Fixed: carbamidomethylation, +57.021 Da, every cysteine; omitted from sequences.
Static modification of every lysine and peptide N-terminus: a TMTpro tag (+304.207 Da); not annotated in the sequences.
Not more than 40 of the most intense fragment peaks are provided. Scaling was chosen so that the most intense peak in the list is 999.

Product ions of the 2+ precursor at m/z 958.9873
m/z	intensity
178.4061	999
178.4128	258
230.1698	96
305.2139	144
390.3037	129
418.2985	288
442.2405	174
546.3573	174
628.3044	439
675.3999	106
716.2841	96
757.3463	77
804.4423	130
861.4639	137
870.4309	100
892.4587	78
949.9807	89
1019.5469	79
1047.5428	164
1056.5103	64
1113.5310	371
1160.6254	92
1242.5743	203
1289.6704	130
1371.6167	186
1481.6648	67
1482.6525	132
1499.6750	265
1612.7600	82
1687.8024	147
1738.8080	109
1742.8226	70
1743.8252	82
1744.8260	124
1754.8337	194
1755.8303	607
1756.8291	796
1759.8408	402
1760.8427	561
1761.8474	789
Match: LQEEGWLEGELN[-17.0265]GR
Conf.: likely, 70%
Close rivals: something unlisted (unlikely, 30%)
Labelled peaks: [(442.2405, "y4"), (628.3044, "y6"), (757.3463, "y7"), (870.4309, "y8"), (1056.5103, "y9"), (1113.5310, "y10"), (1242.5743, "y11"), (1371.6167, "y12"), (1499.6750, "y13"), (418.2985, "b1"), (546.3573, "b2"), (675.3999, "b3"), (804.4423, "b4"), (861.4639, "b5"), (1047.5428, "b6"), (1160.6254, "b7"), (1289.6704, "b8"), (1481.6648, "y13-H2O"), (1482.6525, "y13-NH3"), (390.3037, "a1"), (1019.5469, "a6"), (949.9807, "parent-H2O²⁺"), (305.2139, "whole tag")]

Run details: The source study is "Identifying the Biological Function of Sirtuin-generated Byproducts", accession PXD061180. Source organism: Homo sapiens. Recorded for this sample: strain: HCT116; material: cell lysate; extract: soluble fraction after 48-58 °C heat gradient; multiplexed treatments: water control, O-acetyl-ADP-ribose, ADP-ribose, nicotinamide, NAD, AMP (1 mM each). Cleavage enzyme: trypsin. How were the spectra acquired? On Orbitrap Fusion Lumos, using HCD.